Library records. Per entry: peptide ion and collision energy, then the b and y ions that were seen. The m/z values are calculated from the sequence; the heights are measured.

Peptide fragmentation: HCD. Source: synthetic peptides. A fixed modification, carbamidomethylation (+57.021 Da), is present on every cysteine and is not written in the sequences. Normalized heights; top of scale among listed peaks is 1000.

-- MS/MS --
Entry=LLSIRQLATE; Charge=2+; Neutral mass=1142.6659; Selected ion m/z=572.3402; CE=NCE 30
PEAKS
m/z 148.06 (360) <y1>
m/z 227.18 (310) <b2>
m/z 249.11 (650) <y2>
m/z 314.21 (70) <b3>
m/z 320.15 (60) <y3>
m/z 356.23 (30) <b6++>
m/z 412.77 (30) <b7++>
m/z 448.29 (30) <b8++>
m/z 498.81 (30) <b9++>
m/z 561.29 (10) <y5>
m/z 583.39 (50) <b5>
m/z 711.45 (80) <b6>
m/z 717.39 (100) <y6>
m/z 824.54 (270) <b7>
m/z 830.47 (80) <y7>
m/z 895.57 (650) <b8>
m/z 917.51 (1000) <y8>
m/z 996.62 (140) <b9>
m/z 1030.59 (110) <y9>

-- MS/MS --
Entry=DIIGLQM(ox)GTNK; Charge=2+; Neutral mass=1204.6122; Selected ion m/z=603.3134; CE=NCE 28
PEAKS
m/z 147.11 (30) <y1>
m/z 229.12 (610) <b2>
m/z 261.16 (20) <y2>
m/z 342.20 (50) <b3>
m/z 399.22 (150) <b4>
m/z 404.21 (30) <y7++>
m/z 419.22 (80) <y4>
m/z 432.72 (20) <y8++>
m/z 489.26 (590) <y9++>
m/z 512.31 (20) <b5>
m/z 566.26 (150) <y5>
m/z 694.32 (180) <y6>
m/z 807.40 (120) <y7>
m/z 864.42 (1000) <y8>
m/z 977.51 (310) <y9>

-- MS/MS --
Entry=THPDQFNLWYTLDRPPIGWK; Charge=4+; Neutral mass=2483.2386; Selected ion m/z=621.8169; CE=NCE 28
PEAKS
m/z 147.11 (60) <y1>
m/z 239.11 (170) <b2>
m/z 333.19 (30) <y2>
m/z 363.66 (20) <b6++>
m/z 390.21 (40) <y3>
m/z 420.69 (90) <b7++>
m/z 427.26 (40) <y7++>
m/z 449.25 (30) <y11+++>
m/z 451.19 (50) <b4>
m/z 477.23 (70) <b8++>
m/z 484.77 (60) <y8++>
m/z 541.31 (130) <y9++>
m/z 579.25 (180) <b5>
m/z 591.84 (460) <y10++>
m/z 673.37 (1000) <y11++>
m/z 697.40 (50) <y6>
m/z 726.32 (110) <b6>
m/z 749.38 (40) <y18+++>
m/z 766.41 (480) <y12++>
m/z 822.95 (100) <y13++>
m/z 840.36 (280) <b7>
m/z 853.50 (40) <y7>
m/z 879.97 (60) <y14++>
m/z 953.45 (280) <b8>
m/z 968.53 (40) <y8>
m/z 1081.62 (40) <y9>
m/z 1139.53 (30) <b9>
m/z 1182.66 (50) <y10>
m/z 1345.73 (20) <y11>

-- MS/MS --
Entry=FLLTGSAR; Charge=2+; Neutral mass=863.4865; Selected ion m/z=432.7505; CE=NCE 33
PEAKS
m/z 175.12 (50) <y1>
m/z 261.16 (340) <b2>
m/z 333.19 (20) <y3>
m/z 374.24 (10) <b3>
m/z 390.21 (210) <y4>
m/z 491.26 (590) <y5>
m/z 604.34 (1000) <y6>
m/z 717.43 (100) <y7>

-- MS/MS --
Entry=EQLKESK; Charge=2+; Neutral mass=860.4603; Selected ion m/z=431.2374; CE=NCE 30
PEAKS
m/z 147.11 (545) <y1>
m/z 234.14 (1000) <y2>
m/z 258.11 (295) <b2>
m/z 302.69 (114) <y5++>
m/z 363.19 (523) <y3>
m/z 366.72 (68) <y6++>
m/z 491.28 (659) <y4>
m/z 499.29 (23) <b4>
m/z 604.37 (841) <y5>
m/z 628.33 (136) <b5>
m/z 715.36 (159) <b6>

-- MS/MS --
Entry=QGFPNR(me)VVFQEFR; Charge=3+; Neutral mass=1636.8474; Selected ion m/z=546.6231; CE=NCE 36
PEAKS
m/z 175.12 (290) <y1>
m/z 186.09 (50) <b2>
m/z 322.19 (480) <y2>
m/z 333.16 (60) <b3>
m/z 451.23 (110) <y3>
m/z 579.29 (140) <y4>
m/z 604.83 (120) <y9++>
m/z 653.36 (1000) <y10++>
m/z 726.36 (410) <y5>
m/z 726.89 (290) <y11++>
m/z 755.40 (330) <y12++>
m/z 825.43 (230) <y6>
m/z 924.49 (170) <y7>

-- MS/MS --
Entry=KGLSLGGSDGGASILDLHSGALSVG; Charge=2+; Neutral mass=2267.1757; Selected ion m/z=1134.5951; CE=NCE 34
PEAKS
m/z 186.12 (110) <b2>
m/z 262.14 (40) <y3>
m/z 299.21 (370) <b3>
m/z 375.22 (40) <y4>
m/z 386.24 (370) <b4>
m/z 499.32 (520) <b5>
m/z 500.76 (90) <b12++>
m/z 544.27 (100) <b13++>
m/z 556.35 (210) <b6>
m/z 590.31 (90) <y7>
m/z 600.81 (50) <b14++>
m/z 613.37 (170) <b7>
m/z 700.40 (170) <b8>
m/z 714.87 (200) <b16++>
m/z 727.37 (680) <y8>
m/z 815.43 (700) <b9>
m/z 839.94 (470) <b18++>
m/z 840.46 (500) <y9>
m/z 872.45 (90) <b10>
m/z 883.46 (530) <b19++>
m/z 911.97 (580) <b20++>
m/z 929.47 (150) <b11>
m/z 947.49 (1000) <b21++>
m/z 955.48 (170) <y10>
m/z 1000.51 (280) <b12>
m/z 1004.03 (330) <b22++>
m/z 1047.54 (170) <b23++>
m/z 1068.57 (120) <y11>
m/z 1070.55 (80) <y24++>
m/z 1087.54 (290) <b13>
m/z 1097.08 (70) <b24++>
m/z 1200.62 (270) <b14>
m/z 1268.68 (40) <y13>
m/z 1313.71 (130) <b15>
m/z 1428.73 (310) <b16>
m/z 1541.82 (120) <b17>

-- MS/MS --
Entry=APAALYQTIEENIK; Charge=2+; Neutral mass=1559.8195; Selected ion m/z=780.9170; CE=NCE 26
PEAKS
m/z 147.11 (180) <y1>
m/z 169.10 (460) <b2>
m/z 240.13 (860) <b3>
m/z 260.20 (100) <y2>
m/z 311.17 (970) <b4>
m/z 374.24 (180) <y3>
m/z 424.26 (960) <b5>
m/z 487.76 (10) <y8++>
m/z 503.28 (220) <y4>
m/z 569.29 (30) <y9++>
m/z 587.32 (380) <b6>
m/z 625.83 (10) <y10++>
m/z 632.33 (290) <y5>
m/z 661.35 (20) <y11++>
m/z 696.87 (30) <y12++>
m/z 715.38 (210) <b7>
m/z 745.41 (850) <y6>
m/z 816.43 (80) <b8>
m/z 846.46 (470) <y7>
m/z 929.51 (60) <b9>
m/z 974.52 (500) <y8>
m/z 1058.55 (50) <b10>
m/z 1137.58 (1000) <y9>
m/z 1187.59 (50) <b11>
m/z 1250.66 (400) <y10>
m/z 1301.64 (50) <b12>
m/z 1321.70 (230) <y11>
m/z 1392.74 (200) <y12>
m/z 1414.72 (30) <b13>

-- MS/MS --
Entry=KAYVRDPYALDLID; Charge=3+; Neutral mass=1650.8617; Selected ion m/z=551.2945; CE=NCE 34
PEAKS
m/z 134.04 (210) <y1>
m/z 200.14 (20) <b2>
m/z 247.13 (80) <y2>
m/z 363.20 (10) <b3>
m/z 497.26 (60) <b8++>
m/z 532.78 (160) <b9++>
m/z 589.32 (120) <b10++>
m/z 618.37 (10) <b5>
m/z 646.84 (1000) <b11++>
m/z 703.38 (140) <b12++>
m/z 733.40 (80) <b6>
m/z 993.52 (10) <b8>
m/z 1064.55 (20) <b9>
m/z 1292.66 (80) <b11>

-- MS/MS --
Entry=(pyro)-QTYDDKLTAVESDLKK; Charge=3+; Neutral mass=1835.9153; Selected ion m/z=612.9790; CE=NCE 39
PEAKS
m/z 147.11 (680) <y1>
m/z 213.09 (200) <b2>
m/z 275.21 (650) <y2>
m/z 376.15 (90) <b3>
m/z 388.29 (590) <y3>
m/z 474.72 (180) <b8++>
m/z 491.18 (220) <b4>
m/z 503.32 (200) <y4>
m/z 590.35 (690) <y5>
m/z 606.20 (210) <b5>
m/z 719.39 (1000) <y6>
m/z 818.46 (450) <y7>
m/z 847.38 (380) <b7>
m/z 889.50 (240) <y8>
m/z 948.43 (180) <b8>
m/z 990.55 (250) <y9>
m/z 1019.47 (120) <b9>

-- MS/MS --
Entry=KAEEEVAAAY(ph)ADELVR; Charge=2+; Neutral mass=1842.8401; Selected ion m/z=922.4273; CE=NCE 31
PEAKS
m/z 175.12 (200) <y1>
m/z 200.14 (70) <b2>
m/z 274.19 (50) <y2>
m/z 329.18 (130) <b3>
m/z 387.27 (100) <y3>
m/z 458.22 (70) <b4>
m/z 516.31 (340) <y4>
m/z 587.27 (170) <b5>
m/z 631.34 (40) <y5>
m/z 686.34 (280) <b6>
m/z 702.38 (100) <y6>
m/z 757.37 (220) <b7>
m/z 822.86 (10) <y14++>
m/z 828.41 (140) <b8>
m/z 899.45 (60) <b9>
m/z 945.41 (230) <y7>
m/z 1016.44 (430) <y8>
m/z 1087.48 (730) <y9>
m/z 1142.48 (40) <b10>
m/z 1158.52 (1000) <y10>
m/z 1257.59 (370) <y11>
m/z 1328.54 (60) <b12>
m/z 1386.63 (140) <y12>
m/z 1457.58 (30) <b13>
m/z 1515.67 (70) <y13>
m/z 1644.72 (30) <y14>
m/z 1669.74 (20) <b15>
m/z 1715.75 (70) <y15>

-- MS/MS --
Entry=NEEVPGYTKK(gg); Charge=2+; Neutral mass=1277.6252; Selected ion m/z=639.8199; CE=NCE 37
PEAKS
m/z 244.09 (770) <b2>
m/z 261.16 (10) <y1>
m/z 373.14 (700) <b3>
m/z 389.25 (250) <y2>
m/z 404.22 (90) <y6++>
m/z 472.20 (20) <b4>
m/z 490.30 (200) <y3>
m/z 653.36 (90) <y4>
m/z 710.38 (140) <y5>
m/z 807.44 (1000) <y6>
m/z 906.50 (80) <y7>
m/z 1035.55 (20) <y8>